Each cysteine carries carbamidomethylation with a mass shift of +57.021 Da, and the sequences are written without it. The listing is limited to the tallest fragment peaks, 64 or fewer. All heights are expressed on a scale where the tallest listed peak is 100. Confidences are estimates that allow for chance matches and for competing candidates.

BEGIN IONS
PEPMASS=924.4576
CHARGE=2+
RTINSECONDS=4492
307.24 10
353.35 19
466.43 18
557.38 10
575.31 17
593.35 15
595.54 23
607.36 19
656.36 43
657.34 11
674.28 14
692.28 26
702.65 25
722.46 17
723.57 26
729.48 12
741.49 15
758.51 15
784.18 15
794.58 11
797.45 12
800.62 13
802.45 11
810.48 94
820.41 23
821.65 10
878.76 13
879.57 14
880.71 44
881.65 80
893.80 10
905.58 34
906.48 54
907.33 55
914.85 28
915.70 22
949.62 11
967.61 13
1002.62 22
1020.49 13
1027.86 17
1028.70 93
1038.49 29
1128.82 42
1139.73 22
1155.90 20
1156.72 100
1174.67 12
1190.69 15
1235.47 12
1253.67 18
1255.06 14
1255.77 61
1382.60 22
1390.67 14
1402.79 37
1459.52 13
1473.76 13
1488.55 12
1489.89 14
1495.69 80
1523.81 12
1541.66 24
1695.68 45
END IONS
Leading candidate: STGEAFVQFASQEIAEK[Label:13C(6)]
Confidence in the match: near certain, 99%
Close rivals: none
Modified residues: a heavy SILAC label on K17; Elemental formula: C75[13C]6H124N20O29; Precursor error: -2.0 ppm; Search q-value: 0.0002; Neutral mass: 1846.901 Da; Order taken from the database: S1-E4, A15-E16
Peak labels:
y3+ +AEK[Label:13C(6)]: 353.35
y4+ +I: 466.43
y5+ +E: 595.54
y6+ +Q: 723.57
y7+ +S: 810.48
y8+ +A: 881.65
y9+ +F: 1028.70
y10+ +Q: 1156.72
y11+ +V: 1255.77
y12+ +F: 1402.79
y13+ +A: 1473.76
b6+: 593.35
b7+ +V: 692.28
b8+ +Q: 820.41
b9+ +F: 967.61
b10+ +A: 1038.49
b12+ +SQ: 1253.67
b13+ +E: 1382.60
b14+ +I: 1495.69
b16+ +AE: 1695.68
b6-H2O+: 575.31
b7-H2O+: 674.28
b8-H2O+: 802.45
b9-H2O+: 949.62
b10-H2O+: 1020.49

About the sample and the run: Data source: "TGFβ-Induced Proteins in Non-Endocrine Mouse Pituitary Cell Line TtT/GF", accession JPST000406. The sample was taken from Mus musculus. The sample: strain: TtT/GF; material: cultured cells; silac mix: vehicle (light) and SB431542 TGFβ receptor I inhibitor (heavy); fraction: fraction 9. Proteolysis: trypsin. Mass spectrometer: LTQ Orbitrap. The fragment scans are low resolution (about ±0.5 m/z).